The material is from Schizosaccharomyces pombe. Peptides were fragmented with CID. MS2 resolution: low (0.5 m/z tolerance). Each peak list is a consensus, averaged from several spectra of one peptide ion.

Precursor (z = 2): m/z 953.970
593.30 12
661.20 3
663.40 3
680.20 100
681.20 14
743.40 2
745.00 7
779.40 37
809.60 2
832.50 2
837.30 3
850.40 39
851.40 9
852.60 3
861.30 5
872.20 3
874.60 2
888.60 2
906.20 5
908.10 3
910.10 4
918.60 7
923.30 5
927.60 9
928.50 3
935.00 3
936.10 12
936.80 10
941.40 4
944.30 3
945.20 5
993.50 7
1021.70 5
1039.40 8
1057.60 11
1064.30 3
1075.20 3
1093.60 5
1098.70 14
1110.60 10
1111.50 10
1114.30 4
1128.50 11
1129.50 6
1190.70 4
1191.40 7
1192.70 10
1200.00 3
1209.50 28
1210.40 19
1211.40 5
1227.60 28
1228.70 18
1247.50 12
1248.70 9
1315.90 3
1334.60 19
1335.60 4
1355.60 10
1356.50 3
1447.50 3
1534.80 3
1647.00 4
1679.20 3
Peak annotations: y(5) (593.30) | y(6) (680.20) | y(6) 13C (681.20) | y(7) (779.40) | y(8) (850.40) | y(8) 13C (851.40) | b(9)-NH3 (927.60) | b(9)-NH3 13C (928.50) | b(9) (944.30) | b(10)-H2O (1039.40) | b(10) (1057.60) | b(11)-H2O (1110.60) | b(11)-NH3 (1111.50) | b(11) (1128.50) | b(11) 13C (1129.50) | y(11) (1190.70) | b(12)-H2O (1209.50) | b(12)-H2O 13C (1210.40) | b(12) (1227.60) | b(12) 13C (1228.70) | y(12) (1247.50) | y(12) 13C (1248.70) | y(13) (1334.60) | y(13) 13C (1335.60) | y(15) (1534.80)
Sequence: VSWSLSGNILAVSC[Carbamidomethyl]GDNK (confident, 99%)
Modified residues: carbamidomethylation on C14; Intensity explained: 69%; Protein: Protein transport protein sec13 (sec13, O94319); Organism: Schizosaccharomyces pombe; Order not shown by the fragments: V1-W3, S4-L5, N8-I9, C14-K18